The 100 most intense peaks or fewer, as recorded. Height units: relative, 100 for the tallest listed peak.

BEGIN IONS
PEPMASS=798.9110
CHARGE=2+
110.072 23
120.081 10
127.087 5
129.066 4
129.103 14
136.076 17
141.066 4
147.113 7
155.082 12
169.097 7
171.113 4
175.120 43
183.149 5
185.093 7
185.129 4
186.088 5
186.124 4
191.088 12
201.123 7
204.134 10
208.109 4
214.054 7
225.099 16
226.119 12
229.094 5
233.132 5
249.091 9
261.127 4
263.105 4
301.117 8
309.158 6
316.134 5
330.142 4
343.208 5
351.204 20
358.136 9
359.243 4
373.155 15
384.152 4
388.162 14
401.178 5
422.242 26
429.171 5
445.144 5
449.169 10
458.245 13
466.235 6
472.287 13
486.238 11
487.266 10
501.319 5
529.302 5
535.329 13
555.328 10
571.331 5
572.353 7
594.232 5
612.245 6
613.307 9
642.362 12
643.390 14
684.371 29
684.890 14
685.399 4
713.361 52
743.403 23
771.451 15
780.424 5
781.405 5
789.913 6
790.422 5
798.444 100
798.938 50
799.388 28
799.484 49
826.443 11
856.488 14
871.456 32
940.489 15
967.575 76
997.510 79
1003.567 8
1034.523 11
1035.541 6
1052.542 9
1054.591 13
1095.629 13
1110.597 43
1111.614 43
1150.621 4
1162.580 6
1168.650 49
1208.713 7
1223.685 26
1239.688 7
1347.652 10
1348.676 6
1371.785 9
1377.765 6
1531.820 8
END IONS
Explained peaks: y1+ at 175.120, y3+ at 359.243, y5+ at 501.319, y6+ at 572.353, y7+ at 643.390, y8+ at 771.451, y10+ at 967.575, y11+ at 1054.591, y12+ at 1111.614, y13+ at 1168.650, y14+ at 1239.688, b2+ at 129.066, b3+ at 186.088, b4+ at 301.117, b5+ at 358.136, b6+ at 429.171, y6-NH3+ at 555.328, y13-H2O+ at 1150.621, b9-H2O+ at 612.245, a5+ at 330.142, a6+ at 401.178, parent-H2O++ at 789.913
Peptide call: AGGDGAGGSPVQAAAAALR
Assignment confidence: 0.99
Modified residues: none
Molecular formula: C65H109N23O24
Calculated mass: 1595.8016 Da
Mass error: +3.7 ppm
Share of listed intensity explained: 23%
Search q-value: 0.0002
Species: Streptomyces rimosus
Order not fixed by the main ion series: A1-G2, P10-V11, A17-L18

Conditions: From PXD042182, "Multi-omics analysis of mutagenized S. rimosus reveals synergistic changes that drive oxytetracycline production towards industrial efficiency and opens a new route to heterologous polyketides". The specimen is from Streptomyces rimosus subsp. rimosus. Sample details: material: cells. Enzyme: trypsin. For these measurements the instrument was Q Exactive HF. These are deconvoluted peaks, so an ion of higher charge, the precursor included, can appear at its 1+ m/z.